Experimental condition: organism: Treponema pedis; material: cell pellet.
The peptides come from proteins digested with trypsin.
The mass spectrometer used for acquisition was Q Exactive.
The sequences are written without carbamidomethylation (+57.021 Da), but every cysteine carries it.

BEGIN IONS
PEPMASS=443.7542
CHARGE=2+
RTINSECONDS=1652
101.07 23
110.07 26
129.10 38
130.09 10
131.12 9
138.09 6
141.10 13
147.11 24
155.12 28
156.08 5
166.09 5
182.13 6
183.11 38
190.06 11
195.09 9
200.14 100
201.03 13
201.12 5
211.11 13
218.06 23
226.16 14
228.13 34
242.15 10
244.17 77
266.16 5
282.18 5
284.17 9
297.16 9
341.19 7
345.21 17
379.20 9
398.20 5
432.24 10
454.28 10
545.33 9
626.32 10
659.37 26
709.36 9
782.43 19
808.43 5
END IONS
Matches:
1. NLNLSTPK	high
Chemical formula: C38H67N11O13
Theoretical neutral mass: 885.4920 Da
Precursor error: +2.1 ppm
Backbone bonds with an ion: 6 of 7
Measured neutral mass: 885.494 Da
Residues whose order the peaks leave open: N1-L2
Matched peaks:
y1-H2O 129.10
y1-NH3 130.09
y1 147.11
LS-H2O internal 183.11
a2 200.14
LS internal 201.12
b2-NH3 211.11
y2-H2O 226.16
b2 228.13
y2 244.17
y3 345.21
y4 432.24
y5 545.33
b6-NH3 626.32
y6 659.37